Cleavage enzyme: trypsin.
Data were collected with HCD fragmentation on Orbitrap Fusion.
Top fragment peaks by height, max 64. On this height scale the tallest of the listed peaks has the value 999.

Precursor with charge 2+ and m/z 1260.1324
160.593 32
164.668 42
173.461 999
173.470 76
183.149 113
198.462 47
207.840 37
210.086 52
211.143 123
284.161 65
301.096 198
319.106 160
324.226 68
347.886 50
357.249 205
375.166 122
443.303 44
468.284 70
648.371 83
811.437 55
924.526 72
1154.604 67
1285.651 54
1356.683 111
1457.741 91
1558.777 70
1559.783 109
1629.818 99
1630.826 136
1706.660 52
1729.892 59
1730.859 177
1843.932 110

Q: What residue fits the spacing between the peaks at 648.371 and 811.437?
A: gap=163.066; residue=tyrosine (Y); residue mass=163.063

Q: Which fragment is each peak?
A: y3+ (357.249), b3-H2O+ (301.096), y15+ (1730.859), b3+ (319.106), y14+ isotope (1630.826), PI internal (211.143), PI-CO internal (183.149), y11+ (1356.683), y16+ (1843.932), y13+ isotope (1559.783), y14+ (1629.818), y12+ (1457.741), y5+ (648.371), y7+ (924.526), y4-NH3+ (468.284), y13+ (1558.777), PIL internal (324.226), y9+ (1154.604), y6+ (811.437), y10+ (1285.651)

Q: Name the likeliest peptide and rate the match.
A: ASC(+57.02)FPILTATTAMTELYYQPLK (prob. 99%)

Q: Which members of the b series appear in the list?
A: b3.

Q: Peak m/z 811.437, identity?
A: m/z 811.437 is y6+: the last 6 residues (YYQPLK), charge 1+.